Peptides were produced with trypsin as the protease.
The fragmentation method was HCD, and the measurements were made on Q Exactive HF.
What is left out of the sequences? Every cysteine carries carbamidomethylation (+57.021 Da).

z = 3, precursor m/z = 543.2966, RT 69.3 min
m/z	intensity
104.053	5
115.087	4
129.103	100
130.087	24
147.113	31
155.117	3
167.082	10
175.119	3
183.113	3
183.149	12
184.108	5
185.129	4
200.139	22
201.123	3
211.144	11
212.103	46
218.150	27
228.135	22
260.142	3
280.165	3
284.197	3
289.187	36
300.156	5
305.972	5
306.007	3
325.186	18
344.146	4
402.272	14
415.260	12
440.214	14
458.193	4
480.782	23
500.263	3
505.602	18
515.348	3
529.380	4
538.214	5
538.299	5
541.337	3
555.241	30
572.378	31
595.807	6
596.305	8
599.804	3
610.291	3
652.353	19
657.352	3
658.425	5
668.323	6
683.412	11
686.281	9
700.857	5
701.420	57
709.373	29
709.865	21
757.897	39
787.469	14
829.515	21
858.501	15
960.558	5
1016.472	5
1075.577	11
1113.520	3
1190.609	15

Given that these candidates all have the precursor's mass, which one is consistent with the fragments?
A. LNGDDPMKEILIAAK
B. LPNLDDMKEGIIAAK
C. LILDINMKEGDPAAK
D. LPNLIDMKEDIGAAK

Option B. The number of matched b and y ions is 8 for A, 21 for B, 4 for C and 10 for D.

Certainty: very strong, 99%
Marked peaks: 104.053 -> imm M | 129.103 -> y1-H2O | 130.087 -> y1-NH3 | 147.113 -> y1 | 183.149 -> a2 | 184.108 -> int. PN-CO | 185.129 -> int. IA | 200.139 -> y2-H2O | 201.123 -> y2-NH3 | 211.144 -> b2 | 212.103 -> int. PN | 218.150 -> y2 | 228.135 -> int. NL | 260.142 -> int. MK | 284.197 -> int. GII | 289.187 -> y3 | 300.156 -> int. EGI | 325.186 -> b3 | 344.146 -> int. LDD | 402.272 -> y4 | 415.260 -> y8 2+ | 440.214 -> int. PNLD | 480.782 -> y9 2+ | 505.602 -> y14 3+ | 538.299 -> y10 2+ | 555.241 -> int. PNLDD | 572.378 -> y6 | 595.807 -> y11 2+ | 596.305 -> y11 2+ M+1 | 652.353 -> y12 2+ | 668.323 -> b6 | 683.412 -> y7-H2O | 686.281 -> int. PNLDDM | 700.857 -> y13-NH3 2+ | 701.420 -> y7 | 709.373 -> y13 2+ | 757.897 -> y14 2+ | 829.515 -> y8 | 960.558 -> y9 | 1075.577 -> y10 | 1113.520 -> b10 | 1190.609 -> y11